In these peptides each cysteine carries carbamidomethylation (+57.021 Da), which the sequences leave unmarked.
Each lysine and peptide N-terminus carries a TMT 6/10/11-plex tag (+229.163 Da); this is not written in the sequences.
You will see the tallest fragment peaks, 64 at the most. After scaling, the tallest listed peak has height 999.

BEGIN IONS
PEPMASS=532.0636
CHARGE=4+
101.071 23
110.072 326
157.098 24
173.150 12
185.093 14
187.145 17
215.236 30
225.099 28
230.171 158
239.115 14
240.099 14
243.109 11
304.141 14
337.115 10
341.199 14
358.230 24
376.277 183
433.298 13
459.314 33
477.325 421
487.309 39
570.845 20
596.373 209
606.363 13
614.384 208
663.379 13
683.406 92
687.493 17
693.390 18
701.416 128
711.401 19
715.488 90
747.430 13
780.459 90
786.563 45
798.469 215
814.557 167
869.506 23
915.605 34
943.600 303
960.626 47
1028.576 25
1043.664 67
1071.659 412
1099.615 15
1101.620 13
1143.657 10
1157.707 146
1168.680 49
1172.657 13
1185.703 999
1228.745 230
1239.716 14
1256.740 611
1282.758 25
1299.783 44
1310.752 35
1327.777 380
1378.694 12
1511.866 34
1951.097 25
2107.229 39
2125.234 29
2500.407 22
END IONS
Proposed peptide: QKVEQNAAPSHTK [near certain]
Modifications: only the fixed ones; Chemical formula: C84[13C]12H160N23[15N]3O27; Monoisotopic mass: 2124.2260 Da; Explained intensity: 92%; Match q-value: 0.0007; Source protein: Small ribosomal subunit protein uS11m (MRPS11, P82912); Precursor neutral mass: 2124.225 Da; Order taken from the database: none
Peak identities: 101.07: Q immonium | 110.07: H immonium | 157.10: PS-CO internal | 185.09: PS internal | 225.10: SH internal | 230.17: tag ion | 239.12: HT internal | 243.11: QN internal | 358.23: b1 | 376.28: y1 | 459.31: y2-H2O | 477.33: y2 | 596.37: y3-H2O | 614.38: y3 | 683.41: y4-H2O | 687.49: a2 | 701.42: y4 | 715.49: b2 | 747.43: b10-H2O^2 | 780.46: y5-H2O | 786.56: a3 | 798.47: y5 | 814.56: b3 | 869.51: y6 | 915.61: a4 | 943.60: b4 | 1043.66: a5 | 1071.66: b5 | 1157.71: a6 | 1168.68: b6-NH3 | 1185.70: b6 | 1228.75: a7 | 1239.72: b7-NH3 | 1256.74: b7 | 1299.78: a8 | 1310.75: b8-NH3 | 1327.78: b8 | 1511.87: b10 | 2125.23: p

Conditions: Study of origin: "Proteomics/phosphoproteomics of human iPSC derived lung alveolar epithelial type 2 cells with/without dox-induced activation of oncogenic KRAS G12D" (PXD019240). Organism: Homo sapiens. Conditions of this sample: strain: iPSC line with NKX2-1 GFP and SFTPC tdTomato reporters; material: iPSC-derived alveolar epithelial type 2 cells; genotype: doxycycline-inducible KRAS G12D in AAVS1; extract: whole proteome; tmt mix: doxycycline vs vehicle. The protein sample was treated with trypsin for digestion. The instrument was Q Exactive HF-X. Fragment m/z values are singly charged equivalents where a charge could be assigned, and as recorded otherwise.